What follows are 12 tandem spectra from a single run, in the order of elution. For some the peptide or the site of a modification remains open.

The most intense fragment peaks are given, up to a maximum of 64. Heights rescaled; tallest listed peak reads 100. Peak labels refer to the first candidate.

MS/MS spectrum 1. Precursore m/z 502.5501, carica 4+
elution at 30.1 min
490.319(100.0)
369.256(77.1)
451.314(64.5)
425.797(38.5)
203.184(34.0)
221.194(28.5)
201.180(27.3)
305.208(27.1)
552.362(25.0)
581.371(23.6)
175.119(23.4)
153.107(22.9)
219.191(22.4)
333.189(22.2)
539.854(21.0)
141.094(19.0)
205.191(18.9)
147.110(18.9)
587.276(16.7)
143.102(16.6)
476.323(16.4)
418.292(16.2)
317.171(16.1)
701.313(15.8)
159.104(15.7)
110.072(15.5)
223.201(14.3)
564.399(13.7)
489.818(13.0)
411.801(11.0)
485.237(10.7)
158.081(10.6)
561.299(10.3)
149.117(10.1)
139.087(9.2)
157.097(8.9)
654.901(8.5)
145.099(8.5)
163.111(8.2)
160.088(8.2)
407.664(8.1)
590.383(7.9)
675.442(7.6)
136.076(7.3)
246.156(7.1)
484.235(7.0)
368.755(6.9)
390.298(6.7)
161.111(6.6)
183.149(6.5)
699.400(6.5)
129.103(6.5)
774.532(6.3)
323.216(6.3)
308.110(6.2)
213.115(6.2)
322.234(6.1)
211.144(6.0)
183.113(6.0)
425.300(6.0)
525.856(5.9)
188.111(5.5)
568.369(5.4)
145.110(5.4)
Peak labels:
- b1²⁺, 369.256
- b2²⁺, 425.797
- y1, 451.314
- b3²⁺, 490.319
- b4²⁺, 539.854
- y2, 552.362
- b5-H2O²⁺, 581.371
- b5²⁺, 590.383
- b6²⁺, 654.901
- y3, 699.400
Putative peptide: (+304.21)-K(+304.21)LEVTEM(+15.99)TK(+304.21)
Estimated probability: 99%
Modified residues: an iTRAQ 8-plex tag on the N-terminus, an iTRAQ 8-plex tag on K1, oxidation on M7 and an iTRAQ 8-plex tag on K9 | Elemental formula: C67[13C]21H155N20[15N]3O26S

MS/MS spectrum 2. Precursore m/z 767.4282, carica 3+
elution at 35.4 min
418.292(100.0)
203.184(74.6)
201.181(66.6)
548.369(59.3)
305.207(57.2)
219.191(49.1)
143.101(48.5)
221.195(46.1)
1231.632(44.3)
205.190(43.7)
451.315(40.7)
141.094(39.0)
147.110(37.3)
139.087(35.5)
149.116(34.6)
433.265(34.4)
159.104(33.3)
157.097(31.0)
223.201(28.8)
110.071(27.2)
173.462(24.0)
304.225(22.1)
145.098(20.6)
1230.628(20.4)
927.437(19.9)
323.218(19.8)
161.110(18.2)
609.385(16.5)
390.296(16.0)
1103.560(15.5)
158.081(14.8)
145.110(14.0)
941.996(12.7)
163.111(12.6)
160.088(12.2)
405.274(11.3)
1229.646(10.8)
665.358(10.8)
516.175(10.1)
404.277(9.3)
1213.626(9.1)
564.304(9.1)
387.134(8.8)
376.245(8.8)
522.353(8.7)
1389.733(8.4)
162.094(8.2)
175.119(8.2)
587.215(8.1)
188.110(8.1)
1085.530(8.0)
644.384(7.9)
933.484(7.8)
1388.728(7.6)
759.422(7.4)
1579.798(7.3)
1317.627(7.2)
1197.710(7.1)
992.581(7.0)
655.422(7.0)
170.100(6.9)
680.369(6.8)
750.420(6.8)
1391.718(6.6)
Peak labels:
- tag ion, 305.207
- a1, 390.296
- b1, 418.292
- y1, 451.315
- y2, 548.369
- b3, 644.384
- y11-NH3²⁺, 933.484
- y11²⁺, 941.996
- b7, 1103.560
- y5, 1197.710
Putative peptide: (+304.21)-LPEC(+57.02)EAVC(+57.02)GK(+304.21)PK(+304.21)
Estimated probability: 99%
Modified residues: an iTRAQ 8-plex tag on the N-terminus, carbamidomethylation on C4, carbamidomethylation on C8, an iTRAQ 8-plex tag on K10 and an iTRAQ 8-plex tag on K12 | Elemental formula: C79[13C]21H170N25[15N]3O28S2

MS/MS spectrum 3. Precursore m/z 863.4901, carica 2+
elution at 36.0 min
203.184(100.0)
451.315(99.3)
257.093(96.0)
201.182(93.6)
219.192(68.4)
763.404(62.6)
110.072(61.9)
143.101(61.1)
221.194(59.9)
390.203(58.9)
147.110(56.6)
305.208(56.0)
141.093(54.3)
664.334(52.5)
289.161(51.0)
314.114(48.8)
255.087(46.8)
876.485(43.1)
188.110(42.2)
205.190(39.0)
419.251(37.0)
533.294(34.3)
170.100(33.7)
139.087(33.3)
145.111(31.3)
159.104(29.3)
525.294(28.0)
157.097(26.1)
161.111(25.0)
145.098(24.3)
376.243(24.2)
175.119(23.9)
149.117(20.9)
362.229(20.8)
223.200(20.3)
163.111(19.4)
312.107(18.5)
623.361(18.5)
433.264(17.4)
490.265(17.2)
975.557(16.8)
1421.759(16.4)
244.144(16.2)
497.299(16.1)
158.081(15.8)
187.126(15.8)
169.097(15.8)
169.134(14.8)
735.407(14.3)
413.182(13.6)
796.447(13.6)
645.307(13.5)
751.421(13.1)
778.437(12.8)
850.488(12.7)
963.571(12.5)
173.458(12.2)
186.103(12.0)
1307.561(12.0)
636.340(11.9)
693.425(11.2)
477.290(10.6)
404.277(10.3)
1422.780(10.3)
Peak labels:
- tag ion, 305.208
- b1, 419.251
- y1, 451.315
- b2, 533.294
- y3, 623.361
- a3, 636.340
- b3, 664.334
- a4, 735.407
- y4, 751.421
- b4, 763.404
- y5, 850.488
- b5, 876.485
- y6, 963.571
- b6, 975.557
Putative peptide: (+304.21)-NNMVIVQGDK(+304.21)
Estimated probability: 99%
Modified residues: an iTRAQ 8-plex tag on the N-terminus and an iTRAQ 8-plex tag on K10 | Elemental formula: C60[13C]14H128N20[15N]2O22S

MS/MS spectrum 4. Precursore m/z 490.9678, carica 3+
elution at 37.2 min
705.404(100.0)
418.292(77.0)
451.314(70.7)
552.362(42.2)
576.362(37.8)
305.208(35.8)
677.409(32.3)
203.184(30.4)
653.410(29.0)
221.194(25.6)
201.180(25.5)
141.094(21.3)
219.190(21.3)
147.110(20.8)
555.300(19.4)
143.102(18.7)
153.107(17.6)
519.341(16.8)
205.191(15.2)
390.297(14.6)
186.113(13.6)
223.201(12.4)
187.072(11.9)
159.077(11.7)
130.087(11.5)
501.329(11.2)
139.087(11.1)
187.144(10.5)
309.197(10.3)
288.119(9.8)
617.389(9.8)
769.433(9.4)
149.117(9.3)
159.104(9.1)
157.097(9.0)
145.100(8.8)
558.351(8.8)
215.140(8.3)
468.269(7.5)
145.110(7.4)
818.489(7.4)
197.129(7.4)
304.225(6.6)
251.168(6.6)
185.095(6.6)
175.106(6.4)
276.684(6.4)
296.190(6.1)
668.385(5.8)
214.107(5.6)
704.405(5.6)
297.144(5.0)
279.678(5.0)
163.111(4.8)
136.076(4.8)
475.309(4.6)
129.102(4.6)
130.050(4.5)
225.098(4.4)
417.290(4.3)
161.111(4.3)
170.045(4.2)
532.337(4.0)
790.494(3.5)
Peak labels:
- int TG, 159.077
- int GE, 187.072
- int IT-CO, 187.144
- int IT-H2O, 197.129
- int IT, 215.140
- y2²⁺, 276.684
- int TGE, 288.119
- a1, 390.297
- b1, 418.292
- y1, 451.314
- y6-NH3²⁺, 468.269
- b2-H2O, 501.329
- b2, 519.341
- y2, 552.362
- b3-H2O, 558.351
- b3, 576.362
- y3, 653.410
- a4, 677.409
- b4, 705.404
- a5, 790.494
- b5, 818.489
Putative peptide: (+304.21)-ITGEITTK(+304.21)
Estimated probability: 99%
Modified residues: an iTRAQ 8-plex tag on the N-terminus and an iTRAQ 8-plex tag on K8 | Elemental formula: C51[13C]14H115N15[15N]2O20

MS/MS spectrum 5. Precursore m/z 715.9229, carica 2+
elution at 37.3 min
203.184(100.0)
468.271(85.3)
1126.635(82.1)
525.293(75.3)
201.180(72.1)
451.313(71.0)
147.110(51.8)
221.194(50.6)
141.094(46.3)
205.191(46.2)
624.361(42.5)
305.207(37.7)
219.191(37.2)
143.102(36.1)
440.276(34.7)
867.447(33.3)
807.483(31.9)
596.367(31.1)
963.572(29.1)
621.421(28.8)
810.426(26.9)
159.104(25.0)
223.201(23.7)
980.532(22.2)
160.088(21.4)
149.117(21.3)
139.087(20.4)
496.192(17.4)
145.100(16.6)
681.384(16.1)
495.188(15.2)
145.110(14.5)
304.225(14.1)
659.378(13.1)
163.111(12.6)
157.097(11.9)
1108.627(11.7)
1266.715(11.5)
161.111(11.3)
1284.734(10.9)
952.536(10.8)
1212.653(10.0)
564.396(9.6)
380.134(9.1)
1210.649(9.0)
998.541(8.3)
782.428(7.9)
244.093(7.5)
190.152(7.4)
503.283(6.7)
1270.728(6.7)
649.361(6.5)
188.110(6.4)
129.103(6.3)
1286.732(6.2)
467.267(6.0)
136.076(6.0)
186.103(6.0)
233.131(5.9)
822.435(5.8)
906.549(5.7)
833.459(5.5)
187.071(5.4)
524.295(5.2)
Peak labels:
- imm(Y), 136.076
- int GEG, 244.093
- a1, 440.276
- y1, 451.313
- b1, 468.271
- b2, 525.293
- y2, 564.396
- a3, 596.367
- y3, 621.421
- b3, 624.361
- b4, 681.384
- a5, 782.428
- y5, 807.483
- b5, 810.426
- b6, 867.447
- y6, 906.549
- a7, 952.536
- y7, 963.572
- b7, 980.532
Putative peptide: (+304.21)-YGVGEGLK(+304.21)
Estimated probability: 99%
Modified residues: an iTRAQ 8-plex tag on the N-terminus and an iTRAQ 8-plex tag on K8 | Elemental formula: C51[13C]14H107N15[15N]2O18

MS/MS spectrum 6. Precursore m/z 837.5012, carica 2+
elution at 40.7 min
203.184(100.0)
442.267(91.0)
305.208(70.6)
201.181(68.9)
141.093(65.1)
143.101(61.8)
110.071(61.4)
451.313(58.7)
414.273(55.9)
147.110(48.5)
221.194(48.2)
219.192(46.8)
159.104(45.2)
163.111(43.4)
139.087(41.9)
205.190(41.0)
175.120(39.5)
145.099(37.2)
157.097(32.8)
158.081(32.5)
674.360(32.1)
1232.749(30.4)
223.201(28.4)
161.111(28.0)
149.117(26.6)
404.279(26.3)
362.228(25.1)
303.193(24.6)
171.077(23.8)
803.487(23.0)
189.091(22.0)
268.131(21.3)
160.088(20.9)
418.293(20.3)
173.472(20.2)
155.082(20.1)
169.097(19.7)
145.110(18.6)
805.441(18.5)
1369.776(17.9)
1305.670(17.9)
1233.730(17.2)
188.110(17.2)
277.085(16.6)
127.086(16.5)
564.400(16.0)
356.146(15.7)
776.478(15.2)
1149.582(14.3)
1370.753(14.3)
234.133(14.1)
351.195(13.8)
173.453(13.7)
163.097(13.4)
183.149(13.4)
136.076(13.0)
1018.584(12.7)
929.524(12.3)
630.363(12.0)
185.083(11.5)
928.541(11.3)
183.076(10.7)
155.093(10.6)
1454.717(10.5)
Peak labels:
- imm(H), 110.071
- a1, 414.273
- b1, 442.267
- y1, 451.313
- y2, 564.400
- y8, 1232.749
Putative peptide: (+304.21)-HPEELSLLK(+304.21)
Estimated probability: 90%
Modified residues: an iTRAQ 8-plex tag on the N-terminus and an iTRAQ 8-plex tag on K9 | Elemental formula: C62[13C]14H128N18[15N]2O21

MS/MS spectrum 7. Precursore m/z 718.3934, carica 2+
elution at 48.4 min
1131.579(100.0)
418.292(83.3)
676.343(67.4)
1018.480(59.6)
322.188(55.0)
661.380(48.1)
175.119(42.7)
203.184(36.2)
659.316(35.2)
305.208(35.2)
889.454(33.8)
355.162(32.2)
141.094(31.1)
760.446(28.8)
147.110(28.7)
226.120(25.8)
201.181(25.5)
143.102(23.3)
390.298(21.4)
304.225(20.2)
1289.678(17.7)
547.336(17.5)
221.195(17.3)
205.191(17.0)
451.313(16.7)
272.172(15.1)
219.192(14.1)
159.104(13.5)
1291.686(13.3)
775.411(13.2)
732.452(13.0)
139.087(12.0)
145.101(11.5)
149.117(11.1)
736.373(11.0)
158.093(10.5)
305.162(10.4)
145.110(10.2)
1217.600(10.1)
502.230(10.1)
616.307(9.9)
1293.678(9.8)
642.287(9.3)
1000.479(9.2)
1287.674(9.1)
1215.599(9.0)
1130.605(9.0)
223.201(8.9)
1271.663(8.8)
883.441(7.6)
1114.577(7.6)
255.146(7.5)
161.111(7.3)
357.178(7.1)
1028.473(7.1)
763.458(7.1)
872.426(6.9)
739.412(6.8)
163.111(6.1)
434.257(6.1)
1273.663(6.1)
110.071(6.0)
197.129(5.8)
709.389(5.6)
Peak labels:
- y1-NH3, 158.093
- y1, 175.119
- int VP, 197.129
- int PQ, 226.120
- y2-NH3, 305.162
- y2, 322.188
- int PQE, 355.162
- a1, 390.298
- b1, 418.292
- int PQEF, 502.230
- b2, 547.336
- y5-NH3, 659.316
- b3, 661.380
- y5, 676.343
- p-H2O²⁺, 709.389
- a4, 732.452
- b4, 760.446
- y6, 775.411
- y7-NH3, 872.426
- y7, 889.454
- y8-H2O, 1000.479
- y8, 1018.480
Putative peptide: (+304.21)-IENVPQEFR
Estimated probability: 99%
Modified residues: an iTRAQ 8-plex tag on the N-terminus | Elemental formula: C57[13C]7H102N17[15N]O19

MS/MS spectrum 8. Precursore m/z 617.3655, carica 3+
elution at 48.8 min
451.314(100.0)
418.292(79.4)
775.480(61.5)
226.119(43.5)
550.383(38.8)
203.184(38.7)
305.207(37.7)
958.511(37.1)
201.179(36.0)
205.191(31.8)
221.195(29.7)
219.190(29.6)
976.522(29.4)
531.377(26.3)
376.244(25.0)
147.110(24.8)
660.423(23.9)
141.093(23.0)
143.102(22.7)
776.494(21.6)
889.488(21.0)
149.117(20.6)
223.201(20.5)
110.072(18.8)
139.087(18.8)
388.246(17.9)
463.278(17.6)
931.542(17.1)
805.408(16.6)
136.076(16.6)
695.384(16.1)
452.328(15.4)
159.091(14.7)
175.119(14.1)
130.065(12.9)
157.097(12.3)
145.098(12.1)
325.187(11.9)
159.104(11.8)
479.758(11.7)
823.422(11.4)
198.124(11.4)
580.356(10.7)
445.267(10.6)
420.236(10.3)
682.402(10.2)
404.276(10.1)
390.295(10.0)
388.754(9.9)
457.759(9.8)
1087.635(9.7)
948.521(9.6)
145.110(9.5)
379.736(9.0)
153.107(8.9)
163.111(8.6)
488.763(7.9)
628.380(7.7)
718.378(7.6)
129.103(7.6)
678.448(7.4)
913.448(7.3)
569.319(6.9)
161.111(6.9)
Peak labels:
- int VPQ, 325.187
- y4-NH3²⁺, 379.736
- y4²⁺, 388.246
- a1, 390.295
- b1, 418.292
- y1, 451.314
- b2, 531.377
- y2, 550.383
- b3, 660.423
- y3, 678.448
- y4, 775.480
- b5, 889.488
- a6, 948.521
- b6-H2O, 958.511
- b6, 976.522
Putative peptide: (+304.21)-ILEDNSVPQVK(+304.21)
Estimated probability: 99%
Modified residues: an iTRAQ 8-plex tag on the N-terminus and an iTRAQ 8-plex tag on K11 | Elemental formula: C68[13C]14H140N20[15N]2O25

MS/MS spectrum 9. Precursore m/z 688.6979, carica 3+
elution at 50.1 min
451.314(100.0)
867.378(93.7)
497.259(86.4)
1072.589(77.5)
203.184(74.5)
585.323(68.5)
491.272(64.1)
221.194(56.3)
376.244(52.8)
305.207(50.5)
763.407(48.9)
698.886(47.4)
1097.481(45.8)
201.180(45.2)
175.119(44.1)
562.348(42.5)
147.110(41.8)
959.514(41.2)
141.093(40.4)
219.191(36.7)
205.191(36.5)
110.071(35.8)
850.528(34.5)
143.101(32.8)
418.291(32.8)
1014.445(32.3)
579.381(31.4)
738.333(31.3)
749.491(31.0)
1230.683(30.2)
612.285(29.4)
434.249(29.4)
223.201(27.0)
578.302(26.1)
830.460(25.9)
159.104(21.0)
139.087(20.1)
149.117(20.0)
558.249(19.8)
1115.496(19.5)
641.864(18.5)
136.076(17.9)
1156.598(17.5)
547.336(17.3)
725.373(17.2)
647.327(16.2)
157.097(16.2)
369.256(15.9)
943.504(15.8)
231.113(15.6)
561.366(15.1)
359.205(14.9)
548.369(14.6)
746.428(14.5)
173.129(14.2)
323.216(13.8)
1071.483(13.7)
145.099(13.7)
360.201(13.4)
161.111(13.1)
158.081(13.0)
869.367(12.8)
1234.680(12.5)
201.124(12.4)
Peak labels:
- b1, 376.244
- y1, 451.314
- b2, 491.272
- y2-H2O, 561.366
- y2-NH3, 562.348
- b3, 578.302
- y2, 579.381
- b4, 738.333
- y4, 749.491
- y5, 850.528
- b5, 867.378
- b6, 1014.445
- b7-H2O, 1097.481
- b7, 1115.496
Putative peptide: (+304.21)-ADSC(+57.02)EFTVTGLQK(+304.21)
Estimated probability: 99%
Modified residues: an iTRAQ 8-plex tag on the N-terminus, carbamidomethylation on C4 and an iTRAQ 8-plex tag on K13 | Elemental formula: C75[13C]14H146N22[15N]2O29S

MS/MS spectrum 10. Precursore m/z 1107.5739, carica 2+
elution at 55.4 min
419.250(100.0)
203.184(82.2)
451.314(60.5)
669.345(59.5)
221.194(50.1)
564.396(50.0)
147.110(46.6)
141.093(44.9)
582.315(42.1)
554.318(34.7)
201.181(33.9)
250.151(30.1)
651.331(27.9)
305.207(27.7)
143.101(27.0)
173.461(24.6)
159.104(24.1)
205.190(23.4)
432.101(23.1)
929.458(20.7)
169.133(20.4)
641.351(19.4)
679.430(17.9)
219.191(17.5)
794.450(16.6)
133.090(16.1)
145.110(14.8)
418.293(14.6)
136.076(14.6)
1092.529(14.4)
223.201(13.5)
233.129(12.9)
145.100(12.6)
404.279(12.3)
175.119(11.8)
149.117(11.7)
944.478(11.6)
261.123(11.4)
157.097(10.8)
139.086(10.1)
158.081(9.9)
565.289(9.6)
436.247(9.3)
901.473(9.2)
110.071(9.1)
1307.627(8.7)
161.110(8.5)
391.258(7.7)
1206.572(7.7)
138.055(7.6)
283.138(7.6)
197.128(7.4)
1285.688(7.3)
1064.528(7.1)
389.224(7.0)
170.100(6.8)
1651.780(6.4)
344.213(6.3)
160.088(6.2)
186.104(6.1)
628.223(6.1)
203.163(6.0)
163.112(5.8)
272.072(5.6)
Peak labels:
- imm(Y), 136.076
- int PY, 261.123
- a1, 391.258
- b1, 419.250
- y1, 451.314
- a2, 554.318
- y2, 564.396
- b2-NH3, 565.289
- b2, 582.315
- a3, 641.351
- b3-H2O, 651.331
- b3, 669.345
- y3, 679.430
- y4, 794.450
- b5, 929.458
- a6, 1064.528
- b6, 1092.529
- b7, 1206.572
- y8, 1285.688
- b8, 1307.627
Putative peptide: (+304.21)-NYSPYYNTIDDLK(+304.21)
Estimated probability: 99%
Modified residues: an iTRAQ 8-plex tag on the N-terminus and an iTRAQ 8-plex tag on K13 | Elemental formula: C87[13C]14H152N22[15N]2O31

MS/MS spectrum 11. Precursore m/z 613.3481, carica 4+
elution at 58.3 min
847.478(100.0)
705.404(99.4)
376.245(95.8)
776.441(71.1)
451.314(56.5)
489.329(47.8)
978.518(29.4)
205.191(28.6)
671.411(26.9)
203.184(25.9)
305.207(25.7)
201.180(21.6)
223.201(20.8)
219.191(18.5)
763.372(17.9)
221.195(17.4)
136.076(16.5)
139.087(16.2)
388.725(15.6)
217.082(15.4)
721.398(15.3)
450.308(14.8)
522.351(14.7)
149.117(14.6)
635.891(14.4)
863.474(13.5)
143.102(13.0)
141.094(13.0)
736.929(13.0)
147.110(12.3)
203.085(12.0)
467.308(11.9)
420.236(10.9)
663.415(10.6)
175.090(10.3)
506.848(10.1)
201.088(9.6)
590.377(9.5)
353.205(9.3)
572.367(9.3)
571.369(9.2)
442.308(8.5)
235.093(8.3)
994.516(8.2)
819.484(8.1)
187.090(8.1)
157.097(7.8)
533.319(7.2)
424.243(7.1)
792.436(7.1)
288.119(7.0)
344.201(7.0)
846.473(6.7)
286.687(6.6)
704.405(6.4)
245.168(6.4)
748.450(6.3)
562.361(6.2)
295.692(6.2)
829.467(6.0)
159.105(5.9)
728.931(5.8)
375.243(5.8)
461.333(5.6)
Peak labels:
- int AM-CO, 175.090
- int AE, 201.088
- int AM, 203.085
- int TD, 217.082
- int TDA, 288.119
- b1, 376.245
- y2²⁺, 442.308
- y1, 451.314
- a2, 461.333
- b2, 489.329
- b3-H2O, 572.367
- b3, 590.377
- y6²⁺, 663.415
- b4, 705.404
- y7²⁺, 736.929
- a5, 748.450
- b5, 776.441
- a6, 819.484
- b6-H2O, 829.467
- b6, 847.478
- b7, 978.518
Putative peptide: (+304.21)-AITDAAMM(+15.99)AEELK(+304.21)K(+304.21)
Estimated probability: 75%
Other candidates: (+304.21)-AITDAAM(+15.99)MAEELK(+304.21)K(+304.21) (25%)

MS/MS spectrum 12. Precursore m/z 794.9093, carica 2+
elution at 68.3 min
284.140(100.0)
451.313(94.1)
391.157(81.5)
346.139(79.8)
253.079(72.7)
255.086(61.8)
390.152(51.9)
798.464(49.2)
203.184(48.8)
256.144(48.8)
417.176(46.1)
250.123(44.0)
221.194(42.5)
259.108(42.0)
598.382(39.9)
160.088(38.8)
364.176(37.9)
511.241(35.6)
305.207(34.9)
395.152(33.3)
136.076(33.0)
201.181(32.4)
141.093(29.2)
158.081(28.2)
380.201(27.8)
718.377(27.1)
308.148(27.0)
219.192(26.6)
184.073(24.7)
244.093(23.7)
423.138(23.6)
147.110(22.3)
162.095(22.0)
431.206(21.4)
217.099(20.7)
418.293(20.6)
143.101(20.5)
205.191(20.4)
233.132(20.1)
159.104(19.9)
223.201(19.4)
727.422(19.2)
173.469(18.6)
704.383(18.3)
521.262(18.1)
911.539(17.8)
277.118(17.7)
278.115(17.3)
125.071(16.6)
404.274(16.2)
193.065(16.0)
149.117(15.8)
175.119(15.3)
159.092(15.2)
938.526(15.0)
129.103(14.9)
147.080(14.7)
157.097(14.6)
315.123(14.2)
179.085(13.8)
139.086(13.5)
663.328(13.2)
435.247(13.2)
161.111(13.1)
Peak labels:
- b2-H2O, 259.108
- b2, 277.118
- tag ion, 305.207
- b3-H2O, 346.139
- b4-H2O, 417.176
- y1, 451.313
- y2, 598.382
- y3, 727.422
- y4, 798.464
- y5, 911.539
Putative peptide: (+42.01)-SFSADQIAEFK(+304.21)
Estimated probability: 99%
Modified residues: acetylation on the N-terminus and an iTRAQ 8-plex tag on K11 | Elemental formula: C65[13C]7H109N16[15N]O23

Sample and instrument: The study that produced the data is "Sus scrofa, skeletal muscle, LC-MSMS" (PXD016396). The sample under study is from Sus scrofa domesticus. Experimental condition: run type: fraction series; strain: Duroc x Landrace x Large White crossbred; material: longissimus dorsi skeletal muscle; multiplexed diets: control (1.31% lysine), lysine deficiency (0.83% lysine), lysine rescue, pooled reference; fraction: 12. The digesting enzyme was trypsin. The mass spectrometer used was Orbitrap Fusion, with HCD as the fragmentation method.